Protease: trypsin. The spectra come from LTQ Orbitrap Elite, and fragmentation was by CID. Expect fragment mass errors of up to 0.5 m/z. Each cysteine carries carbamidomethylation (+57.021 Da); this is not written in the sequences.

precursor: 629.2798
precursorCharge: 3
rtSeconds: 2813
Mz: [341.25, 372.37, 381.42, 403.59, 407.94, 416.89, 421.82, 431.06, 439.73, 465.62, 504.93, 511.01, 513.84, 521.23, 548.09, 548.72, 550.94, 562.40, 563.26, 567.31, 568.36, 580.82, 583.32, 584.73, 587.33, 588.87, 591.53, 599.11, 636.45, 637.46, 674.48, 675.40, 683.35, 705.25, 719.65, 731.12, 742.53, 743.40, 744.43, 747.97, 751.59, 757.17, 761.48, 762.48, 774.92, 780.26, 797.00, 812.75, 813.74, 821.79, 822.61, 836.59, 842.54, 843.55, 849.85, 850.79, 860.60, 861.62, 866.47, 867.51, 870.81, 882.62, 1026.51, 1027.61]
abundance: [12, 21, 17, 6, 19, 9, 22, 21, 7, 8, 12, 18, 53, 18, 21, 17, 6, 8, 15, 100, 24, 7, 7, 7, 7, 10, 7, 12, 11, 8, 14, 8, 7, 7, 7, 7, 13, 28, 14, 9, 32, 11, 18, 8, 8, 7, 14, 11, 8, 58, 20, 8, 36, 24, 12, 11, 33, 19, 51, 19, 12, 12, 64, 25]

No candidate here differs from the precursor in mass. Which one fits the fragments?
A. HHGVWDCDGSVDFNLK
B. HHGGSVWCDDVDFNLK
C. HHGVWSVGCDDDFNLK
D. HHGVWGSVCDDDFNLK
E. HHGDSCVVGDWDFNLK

The peptide is HHGVWGSVCDDDFNLK (D).

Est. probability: 0.99
Fragment matches:
* 1026.51 = y8
* 513.84 = y8²⁺
* 866.47 = y7
* 860.60 = b8
* 751.59 = y6
* 743.40 = b7-H2O
* 1027.61 = y8 M+1
* 431.06 = b8²⁺ or b4
* 861.62 = b8 M+1
* 867.51 = y7 M+1
* 511.01 = b9²⁺
* 521.23 = y4
* 761.48 = b7
* 381.42 = b7²⁺
* 563.26 = y9²⁺
* 744.43 = b7-H2O M+1
* 674.48 = b6 or b12-H2O²⁺
* 870.81 = b15²⁺
* 636.45 = y5
* 757.17 = b13²⁺
* 762.48 = b7 M+1
* 683.35 = b12²⁺
* 580.82 = b15³⁺